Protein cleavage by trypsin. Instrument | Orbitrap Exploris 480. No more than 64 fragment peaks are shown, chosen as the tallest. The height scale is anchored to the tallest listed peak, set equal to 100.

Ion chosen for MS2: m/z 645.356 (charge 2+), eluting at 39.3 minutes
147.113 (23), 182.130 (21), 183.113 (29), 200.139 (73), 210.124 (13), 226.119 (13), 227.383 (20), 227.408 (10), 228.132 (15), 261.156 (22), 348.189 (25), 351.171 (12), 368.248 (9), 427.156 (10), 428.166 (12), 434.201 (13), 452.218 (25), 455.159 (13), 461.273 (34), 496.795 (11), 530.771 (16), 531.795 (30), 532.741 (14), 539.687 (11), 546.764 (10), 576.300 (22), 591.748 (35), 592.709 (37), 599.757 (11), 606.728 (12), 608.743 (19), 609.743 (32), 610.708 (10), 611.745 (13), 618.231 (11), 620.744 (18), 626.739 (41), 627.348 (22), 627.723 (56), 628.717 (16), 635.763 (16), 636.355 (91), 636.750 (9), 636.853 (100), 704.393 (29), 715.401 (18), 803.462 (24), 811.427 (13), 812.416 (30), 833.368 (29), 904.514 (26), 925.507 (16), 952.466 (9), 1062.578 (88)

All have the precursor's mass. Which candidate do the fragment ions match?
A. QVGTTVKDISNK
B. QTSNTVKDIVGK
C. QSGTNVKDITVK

A

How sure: 99%
Fragment assignments:
147.113: y1
200.139: a2
210.124: b2-H2O
228.132: b2
261.156: y2
348.189: y3
461.273: y4
531.795: y10++
576.300: y5
636.355: p-H2O++
636.853: p-H2O++ M+1
704.393: y6
803.462: y7
811.427: b8-H2O
812.416: b8-NH3
904.514: y8
925.507: b9-NH3
1062.578: y10